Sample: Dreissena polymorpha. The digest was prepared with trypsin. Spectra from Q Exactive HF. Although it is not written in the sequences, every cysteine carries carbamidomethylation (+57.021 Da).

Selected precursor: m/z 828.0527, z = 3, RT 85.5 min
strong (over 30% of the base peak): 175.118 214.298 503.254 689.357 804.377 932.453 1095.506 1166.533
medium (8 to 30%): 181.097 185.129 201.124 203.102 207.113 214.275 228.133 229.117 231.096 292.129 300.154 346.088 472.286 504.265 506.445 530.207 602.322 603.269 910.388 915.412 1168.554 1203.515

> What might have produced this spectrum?
ALDDDIMSNLDLAYQDSVAQER (0.99)

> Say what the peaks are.
* 175.118 = y(1)+
* 185.129 = b(2)+
* 201.124 = internal LD-CO
* 228.133 = internal NL
* 229.117 = internal LD
* 292.129 = internal YQ
* 300.154 = b(3)+
* 346.088 = internal DDD
* 503.254 = y(4)+
* 530.207 = b(5)+
* 602.322 = y(5)+
* 689.357 = y(6)+
* 804.377 = y(7)+
* 915.412 = y(8)-NH3+
* 932.453 = y(8)+
* 1095.506 = y(9)+
* 1166.533 = y(10)+
* 1203.515 = b(11)+

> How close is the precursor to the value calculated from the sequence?
Theoretical m/z = 828.0516, thus error = +1.3 ppm.

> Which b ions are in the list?
b2, b3, b5 and b11.

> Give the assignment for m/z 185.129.
m/z 185.129 corresponds to b(2)+, i.e. the first 2 residues (AL), charge 1+.